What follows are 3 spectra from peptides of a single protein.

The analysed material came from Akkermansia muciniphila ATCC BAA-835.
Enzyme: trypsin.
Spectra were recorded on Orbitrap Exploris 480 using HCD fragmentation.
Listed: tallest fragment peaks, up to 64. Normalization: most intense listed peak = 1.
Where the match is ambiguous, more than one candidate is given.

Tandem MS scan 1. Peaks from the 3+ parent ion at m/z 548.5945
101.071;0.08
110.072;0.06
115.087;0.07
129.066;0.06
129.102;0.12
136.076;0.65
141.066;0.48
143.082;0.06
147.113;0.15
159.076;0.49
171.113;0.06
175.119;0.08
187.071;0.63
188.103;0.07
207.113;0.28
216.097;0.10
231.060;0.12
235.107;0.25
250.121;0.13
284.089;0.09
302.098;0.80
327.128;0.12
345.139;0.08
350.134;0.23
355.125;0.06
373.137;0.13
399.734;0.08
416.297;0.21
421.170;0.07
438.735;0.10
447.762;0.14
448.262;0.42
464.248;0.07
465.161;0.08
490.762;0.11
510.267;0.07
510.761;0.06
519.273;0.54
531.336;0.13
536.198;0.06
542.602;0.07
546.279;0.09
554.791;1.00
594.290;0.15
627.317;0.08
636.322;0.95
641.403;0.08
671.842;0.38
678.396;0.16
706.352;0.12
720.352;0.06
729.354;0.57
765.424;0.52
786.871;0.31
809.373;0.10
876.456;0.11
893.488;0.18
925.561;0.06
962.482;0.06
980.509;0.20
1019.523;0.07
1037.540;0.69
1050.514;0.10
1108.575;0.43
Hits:
1. ADDAYAGSQSFDRLK (99%)
Assignments:
m/z 101.071: imm. Q
m/z 129.066: AG internal
m/z 129.102: y1-18
m/z 136.076: imm. Y
m/z 147.113: y1
m/z 159.076: a2
m/z 187.071: b2
m/z 188.103: SQ-28 internal
m/z 207.113: AY-28 internal
m/z 216.097: SQ internal
m/z 231.060: DD internal
m/z 235.107: AY internal
m/z 284.089: b3-18
m/z 302.098: b3
m/z 345.139: a4
m/z 350.134: DAY internal
m/z 355.125: b4-18
m/z 373.137: b4
m/z 416.297: y3
m/z 421.170: DAYA internal
m/z 438.735: y7-17(2+)
m/z 465.161: DDAY internal
m/z 490.762: y8(2+)
m/z 510.267: y9-18(2+)
m/z 510.761: y9-17(2+)
m/z 519.273: y9(2+)
m/z 536.198: b5
m/z 546.279: y10-17(2+)
m/z 554.791: y10(2+)
m/z 627.317: y11-18(2+)
m/z 636.322: y11(2+)
m/z 671.842: y12(2+)
m/z 678.396: y5
m/z 720.352: y13-18(2+)
m/z 729.354: y13(2+)
m/z 765.424: y6
m/z 786.871: y14(2+)
m/z 876.456: y7-17
m/z 893.488: y7
m/z 980.509: y8
m/z 1019.523: y9-18
m/z 1037.540: y9
m/z 1108.575: y10

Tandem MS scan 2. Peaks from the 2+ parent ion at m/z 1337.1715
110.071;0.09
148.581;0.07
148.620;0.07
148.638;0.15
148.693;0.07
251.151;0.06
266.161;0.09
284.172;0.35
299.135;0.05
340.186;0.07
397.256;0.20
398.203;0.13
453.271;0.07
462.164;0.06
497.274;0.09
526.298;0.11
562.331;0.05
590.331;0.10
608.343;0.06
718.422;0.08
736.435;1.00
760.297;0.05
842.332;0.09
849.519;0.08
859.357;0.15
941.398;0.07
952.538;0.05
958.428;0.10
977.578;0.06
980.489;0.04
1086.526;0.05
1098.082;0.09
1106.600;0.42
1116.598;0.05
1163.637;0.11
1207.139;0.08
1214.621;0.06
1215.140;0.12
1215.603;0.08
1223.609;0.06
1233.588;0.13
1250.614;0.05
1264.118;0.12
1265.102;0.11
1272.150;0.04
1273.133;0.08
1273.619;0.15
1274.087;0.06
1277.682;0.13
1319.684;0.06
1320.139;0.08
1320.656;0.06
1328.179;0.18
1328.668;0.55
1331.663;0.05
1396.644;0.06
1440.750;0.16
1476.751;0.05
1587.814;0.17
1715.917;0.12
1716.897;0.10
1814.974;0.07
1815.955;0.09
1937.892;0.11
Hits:
1. MNSEPSNVVKFYNGEQIPLELHK (99%)
Assignments:
m/z 110.071: imm. H
m/z 251.151: LH internal
m/z 266.161: y2-18
m/z 284.172: y2
m/z 299.135: PSN internal
m/z 340.186: PLE internal
m/z 397.256: y3
m/z 398.203: PSNV internal
m/z 453.271: IPLE internal
m/z 462.164: b4
m/z 497.274: PSNVV internal
m/z 526.298: y4
m/z 590.331: PLELH internal
m/z 718.422: y6-18
m/z 736.435: y6
m/z 760.297: b7
m/z 842.332: b8-17
m/z 849.519: y7
m/z 859.357: b8
m/z 941.398: b9-17
m/z 958.428: b9
m/z 977.578: y8
m/z 1086.526: b10
m/z 1098.082: y19-17(2+)
m/z 1163.637: y10
m/z 1214.621: y21(2+)
m/z 1233.588: b11
m/z 1264.118: b22(2+)
m/z 1277.682: y11
m/z 1328.179: p-18(2+)
m/z 1328.668: p-17(2+)
m/z 1396.644: b12
m/z 1440.750: y12
m/z 1587.814: y13
m/z 1715.917: y14
m/z 1814.974: y15
m/z 1937.892: b17

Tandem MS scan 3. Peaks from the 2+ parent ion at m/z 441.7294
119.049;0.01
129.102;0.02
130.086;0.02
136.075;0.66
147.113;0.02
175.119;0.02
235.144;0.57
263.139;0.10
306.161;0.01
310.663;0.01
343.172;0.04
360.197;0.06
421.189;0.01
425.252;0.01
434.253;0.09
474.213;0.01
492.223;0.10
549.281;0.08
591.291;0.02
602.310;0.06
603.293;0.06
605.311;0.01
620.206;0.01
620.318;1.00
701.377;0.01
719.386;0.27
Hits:
1. YVADRMK (99%)
Assignments:
m/z 129.102: y1-18
m/z 130.086: y1-17
m/z 136.075: imm. Y
m/z 147.113: y1
m/z 235.144: a2
m/z 263.139: b2
m/z 310.663: y5(2+)
m/z 343.172: ADR internal
m/z 360.197: y6(2+)
m/z 434.253: y3
m/z 474.213: ADRM internal
m/z 549.281: y4
m/z 602.310: y5-18
m/z 603.293: y5-17
m/z 620.318: y5
m/z 701.377: y6-18
m/z 719.386: y6

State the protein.
Tryptophanase (Amuc_1995, B2UP35).

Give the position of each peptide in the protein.
MNSEPSNVVKFYNGEQIPLELHK (1-23), ADDAYAGSQSFDRLK (81-95), YVADRMK (431-437).

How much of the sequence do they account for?
Sequence coverage is 9% (45 of 487 residues).